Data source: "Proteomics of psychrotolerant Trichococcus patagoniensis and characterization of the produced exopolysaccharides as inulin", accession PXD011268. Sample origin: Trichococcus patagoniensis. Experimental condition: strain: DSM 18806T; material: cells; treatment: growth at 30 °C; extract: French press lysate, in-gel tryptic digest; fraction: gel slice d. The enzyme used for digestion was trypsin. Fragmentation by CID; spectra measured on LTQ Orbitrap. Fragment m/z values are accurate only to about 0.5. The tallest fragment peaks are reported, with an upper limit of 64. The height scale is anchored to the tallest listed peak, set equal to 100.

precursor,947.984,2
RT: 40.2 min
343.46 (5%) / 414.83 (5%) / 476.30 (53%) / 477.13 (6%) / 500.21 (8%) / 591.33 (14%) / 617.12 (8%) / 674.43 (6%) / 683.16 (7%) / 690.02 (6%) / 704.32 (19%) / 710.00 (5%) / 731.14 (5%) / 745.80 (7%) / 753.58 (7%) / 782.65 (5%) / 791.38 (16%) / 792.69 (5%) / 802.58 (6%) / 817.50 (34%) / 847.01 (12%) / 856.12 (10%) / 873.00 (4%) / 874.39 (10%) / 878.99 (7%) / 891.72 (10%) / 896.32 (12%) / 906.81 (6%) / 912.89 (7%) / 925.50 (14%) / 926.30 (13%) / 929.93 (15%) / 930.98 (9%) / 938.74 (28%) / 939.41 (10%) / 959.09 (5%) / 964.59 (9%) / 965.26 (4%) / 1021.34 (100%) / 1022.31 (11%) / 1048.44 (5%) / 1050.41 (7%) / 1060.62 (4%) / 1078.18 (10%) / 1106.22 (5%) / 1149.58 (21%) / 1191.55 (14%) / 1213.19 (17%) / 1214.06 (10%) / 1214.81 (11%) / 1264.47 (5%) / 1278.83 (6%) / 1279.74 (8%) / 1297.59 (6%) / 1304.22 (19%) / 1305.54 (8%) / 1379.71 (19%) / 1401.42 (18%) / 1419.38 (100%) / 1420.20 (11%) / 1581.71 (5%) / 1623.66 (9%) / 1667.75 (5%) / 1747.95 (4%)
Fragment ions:
| m/z | ion |
|---|---|
| 476.30 | y4+ |
| 591.33 | y5+ |
| 704.32 | y6+ |
| 817.50 | y7+ |
| 964.59 | y8+ |
| 1021.34 | y9+ |
| 1149.58 | y10+ |
| 1278.83 | y11+ |
| 1379.71 | y12+ |
| 1581.71 | y14+ |
| 791.38 | y14++ |
| 856.12 | y15++ |
| 891.72 | y16++ |
| 617.12 | b6+ |
| 874.39 | b8+ |
| 1191.55 | b11+ |
| 1419.38 | b13+ |
| 1623.66 | b15+ |
| 847.01 | y15-H2O++ |
| 1060.62 | b10-H2O+ |
| 1050.41 | a10+ |
| 938.74 | precursor-H2O++ |
| 477.13 | y4+ iso1 |
| 1022.31 | y9+ iso1 |
| 1420.20 | b13+ iso1 |
Interpretation: LAESDTEKGFLLDGFPR
Confidence: 99%
Elemental formula: C85H131N21O28 | Calculated monoisotopic mass: 1893.9472 Da | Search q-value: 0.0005 | Protein match: Adenylate kinase (adk, A0A2T5IP74) | Species: Trichococcus patagoniensis | Neutral mass: 1893.953 Da